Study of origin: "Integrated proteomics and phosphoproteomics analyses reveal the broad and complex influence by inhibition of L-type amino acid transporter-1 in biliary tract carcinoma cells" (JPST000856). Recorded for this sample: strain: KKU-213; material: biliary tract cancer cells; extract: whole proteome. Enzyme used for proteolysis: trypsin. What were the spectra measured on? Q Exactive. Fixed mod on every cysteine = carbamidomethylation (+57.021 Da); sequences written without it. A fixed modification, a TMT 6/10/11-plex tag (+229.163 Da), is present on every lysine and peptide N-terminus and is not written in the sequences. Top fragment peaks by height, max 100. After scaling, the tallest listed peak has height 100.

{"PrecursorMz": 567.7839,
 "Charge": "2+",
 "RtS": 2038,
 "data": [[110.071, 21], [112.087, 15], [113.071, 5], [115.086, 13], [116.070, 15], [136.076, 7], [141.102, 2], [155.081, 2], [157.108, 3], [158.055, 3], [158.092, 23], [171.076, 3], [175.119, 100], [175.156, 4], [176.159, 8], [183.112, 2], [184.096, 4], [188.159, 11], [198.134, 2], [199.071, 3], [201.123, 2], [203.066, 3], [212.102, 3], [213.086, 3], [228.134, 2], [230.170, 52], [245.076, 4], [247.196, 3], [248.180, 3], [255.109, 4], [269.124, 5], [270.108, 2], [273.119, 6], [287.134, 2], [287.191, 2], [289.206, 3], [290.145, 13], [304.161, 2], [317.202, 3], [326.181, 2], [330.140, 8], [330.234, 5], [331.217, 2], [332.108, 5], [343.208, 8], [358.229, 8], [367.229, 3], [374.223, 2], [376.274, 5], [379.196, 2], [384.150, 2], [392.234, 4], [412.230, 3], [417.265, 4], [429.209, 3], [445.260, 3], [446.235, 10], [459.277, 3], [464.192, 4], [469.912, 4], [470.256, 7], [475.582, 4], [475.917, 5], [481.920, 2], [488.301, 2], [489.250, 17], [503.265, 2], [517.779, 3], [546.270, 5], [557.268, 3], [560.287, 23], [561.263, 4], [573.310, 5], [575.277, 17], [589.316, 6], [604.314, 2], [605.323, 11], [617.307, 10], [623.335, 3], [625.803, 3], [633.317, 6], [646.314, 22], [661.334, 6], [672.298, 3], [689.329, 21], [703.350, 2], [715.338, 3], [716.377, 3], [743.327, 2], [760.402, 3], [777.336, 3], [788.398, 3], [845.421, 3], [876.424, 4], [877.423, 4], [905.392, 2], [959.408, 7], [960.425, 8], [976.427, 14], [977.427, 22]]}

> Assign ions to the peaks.
y1 175.12
y2 290.15
y4 446.24
y5 575.28
y7 777.34
b1 358.23
b2 445.26
b3 560.29
b4 689.33
b5 788.40
b6 845.42
y1-18 157.11
y1-17 158.09
y2-17 273.12
y3-17 330.14
y4-17 429.21
y5-18 557.27
b4-17 672.30
a1 330.23
a2 417.27
a4 661.33
a5 760.40
int. SDE 332.11
R-17 immonium 112.09
tag ion 230.17

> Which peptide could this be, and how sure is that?
1. QSDEVGDR (prob. 99%)

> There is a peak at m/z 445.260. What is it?
mz=445.260; ion=b2; description=the first 2 residues (QS), charge 1+

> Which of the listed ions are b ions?
b1, b2, b3, b4, b5 and b6.